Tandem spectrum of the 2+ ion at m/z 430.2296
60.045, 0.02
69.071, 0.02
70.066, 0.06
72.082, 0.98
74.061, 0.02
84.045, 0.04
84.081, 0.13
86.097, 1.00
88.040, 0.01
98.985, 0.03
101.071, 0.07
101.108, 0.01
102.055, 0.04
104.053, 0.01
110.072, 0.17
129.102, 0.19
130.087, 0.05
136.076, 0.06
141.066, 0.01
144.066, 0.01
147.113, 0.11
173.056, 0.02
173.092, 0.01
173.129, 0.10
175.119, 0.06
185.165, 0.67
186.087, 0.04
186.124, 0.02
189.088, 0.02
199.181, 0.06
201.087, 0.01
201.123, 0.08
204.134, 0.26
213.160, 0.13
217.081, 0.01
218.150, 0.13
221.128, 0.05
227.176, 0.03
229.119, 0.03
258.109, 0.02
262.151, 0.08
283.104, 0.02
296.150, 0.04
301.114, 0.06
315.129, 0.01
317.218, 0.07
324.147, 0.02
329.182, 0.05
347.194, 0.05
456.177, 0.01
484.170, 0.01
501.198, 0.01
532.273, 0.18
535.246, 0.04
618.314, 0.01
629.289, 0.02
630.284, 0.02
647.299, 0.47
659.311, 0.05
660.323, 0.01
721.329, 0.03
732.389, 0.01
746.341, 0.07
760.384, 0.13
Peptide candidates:
- VLDGQEAK (99%)
Modified residues: none
Calculated mass: 858.4447 Da
Precursor error: -0.1 ppm
Intensity explained: 76%
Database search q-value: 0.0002
Taxon: Mus musculus
Precursor neutral mass: 858.445 Da
Order not shown by the fragments: G4-Q5
Annotation:
* 147.113 = y1
* 218.150 = y2
* 347.194 = y3
* 532.273 = y5
* 647.299 = y6
* 760.384 = y7
* 213.160 = b2
* 129.102 = y1-H2O
* 130.087 = y1-NH3
* 201.123 = y2-NH3
* 329.182 = y3-H2O
* 629.289 = y6-H2O
* 185.165 = a2
* 173.056 = int(DG)
* 173.092 = int(EA-CO)
* 186.087 = int(GQ)
* 201.087 = int(EA)
* 229.119 = int(LD)
* 258.109 = int(QE)
* 301.114 = int(DGQ)
* 315.129 = int(GQE)
* 72.082 = immonium V
* 84.045 = immonium E-H2O
* 84.081 = immonium K-NH3
* 86.097 = immonium L/I
* 88.040 = immonium D
* 101.071 = immonium Q
* 101.108 = immonium K
* 102.055 = immonium E

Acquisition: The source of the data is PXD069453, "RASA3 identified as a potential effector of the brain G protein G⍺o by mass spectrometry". Sample: Mus musculus. Sample details: material: whole brain lysate immunoprecipitate; treatment: anti-Gαo IP, GDP; dose: 100 µM nucleotide; extract: gel plug in-gel tryptic digest. Enzymatic digestion was performed using trypsin. Spectra from Q Exactive Plus.